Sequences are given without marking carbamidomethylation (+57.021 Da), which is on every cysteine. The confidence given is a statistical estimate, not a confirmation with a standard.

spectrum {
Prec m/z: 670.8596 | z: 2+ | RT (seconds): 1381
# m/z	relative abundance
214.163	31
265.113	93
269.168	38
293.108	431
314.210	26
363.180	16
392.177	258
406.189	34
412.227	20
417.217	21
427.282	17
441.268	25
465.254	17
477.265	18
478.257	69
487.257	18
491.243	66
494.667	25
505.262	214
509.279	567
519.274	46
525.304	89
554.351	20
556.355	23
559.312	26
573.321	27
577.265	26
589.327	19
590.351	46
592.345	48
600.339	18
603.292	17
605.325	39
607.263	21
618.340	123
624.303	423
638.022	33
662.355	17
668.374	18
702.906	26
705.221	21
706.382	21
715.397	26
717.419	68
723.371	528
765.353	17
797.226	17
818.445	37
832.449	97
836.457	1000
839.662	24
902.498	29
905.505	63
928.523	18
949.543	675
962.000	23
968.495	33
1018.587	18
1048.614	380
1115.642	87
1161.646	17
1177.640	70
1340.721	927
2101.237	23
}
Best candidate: YEVILVDPQHK
Posterior probability: 99%
Molecular formula: C62H97N15O18; Theoretical neutral mass: 1339.7136 Da; Error: -6.7 ppm; Bonds covered: 8 of 10; Protein match: Ribosomal protein L15 (PDIGIT_LOCUS3379, A0A9W4U6I8); Residues: 130-140; Observed mass: 1339.705 Da; Order not fixed by the main ion series: Q9-K11
Peak annotations: 836.46: y7 | 949.54: y8 | 509.28: y4 | 723.37: y6 | 293.11: b2 | 624.30: y5 | 1048.61: y9 | 392.18: b3 | 505.26: b4 | 618.34: b5 | 832.45: b7 | 265.11: a2 | 1177.64: y10 | 717.42: b6 | 590.35: a5 | 818.45: y7-H2O | 441.27: internal ILVD | 412.23: y3 | 589.33: y10^2 | 600.34: b5-H2O | 477.27: a4 | 487.26: b4-H2O | 662.36: p-NH3^2

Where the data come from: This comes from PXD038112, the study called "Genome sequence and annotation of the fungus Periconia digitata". Sample from Periconia digitata. Sample conditions: strain: Y3 (CNCM I-4278); material: mycelium. Digestion enzyme: trypsin. The experiment used timsTOF Pro as its mass spectrometer.